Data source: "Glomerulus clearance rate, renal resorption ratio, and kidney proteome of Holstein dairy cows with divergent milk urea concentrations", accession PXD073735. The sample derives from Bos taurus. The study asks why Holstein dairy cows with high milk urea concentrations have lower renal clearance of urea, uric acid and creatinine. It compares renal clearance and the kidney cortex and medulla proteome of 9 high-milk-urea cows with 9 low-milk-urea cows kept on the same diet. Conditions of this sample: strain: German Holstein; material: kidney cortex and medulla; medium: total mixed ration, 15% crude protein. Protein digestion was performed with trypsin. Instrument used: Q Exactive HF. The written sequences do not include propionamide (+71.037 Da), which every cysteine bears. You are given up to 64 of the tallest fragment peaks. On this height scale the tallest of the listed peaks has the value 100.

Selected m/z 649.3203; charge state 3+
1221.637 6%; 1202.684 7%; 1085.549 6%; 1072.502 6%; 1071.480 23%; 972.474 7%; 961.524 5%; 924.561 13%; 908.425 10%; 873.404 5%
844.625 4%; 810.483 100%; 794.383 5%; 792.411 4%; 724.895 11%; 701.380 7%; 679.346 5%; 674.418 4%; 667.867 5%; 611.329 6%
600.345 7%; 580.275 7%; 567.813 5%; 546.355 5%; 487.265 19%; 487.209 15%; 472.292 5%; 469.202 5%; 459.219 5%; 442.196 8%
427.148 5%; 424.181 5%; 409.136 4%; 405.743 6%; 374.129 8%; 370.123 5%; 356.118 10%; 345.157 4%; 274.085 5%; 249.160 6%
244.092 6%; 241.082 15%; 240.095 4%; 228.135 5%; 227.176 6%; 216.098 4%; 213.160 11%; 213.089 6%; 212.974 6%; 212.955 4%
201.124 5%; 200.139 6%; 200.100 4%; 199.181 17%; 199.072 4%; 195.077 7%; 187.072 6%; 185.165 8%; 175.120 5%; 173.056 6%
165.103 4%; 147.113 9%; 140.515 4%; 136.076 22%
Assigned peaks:
ion	m/z
y1+	147.113
y5+	546.355
y6+	674.418
y10++	567.813
y11+	1221.637
y11++	611.329
y12++	667.867
y13++	724.895
b2+	241.082
b3+	370.123
b4+	427.148
b4-H2O+	409.136
a2+	213.089
Top hit: (-17.03)-QEEGANLSM(+15.99)EALQASLKK
Reliability: very strong, 99%
Modified residues: cyclisation to pyroglutamate on the N-terminus and oxidation on M9 | Elemental formula: C81H136N22O31S | Monoisotopic mass: 1944.9463 Da | Cleavages seen: 10 of 17 | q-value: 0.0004 | Source protein: Solute carrier family 22 member 6 (SLC22A6, Q864Z3) | Position in protein: 298-315 | Taxon: Bos taurus | Precursor neutral mass: 1944.939 Da | Order not shown by the fragments: Q1-E2, M9-L12, A14-K17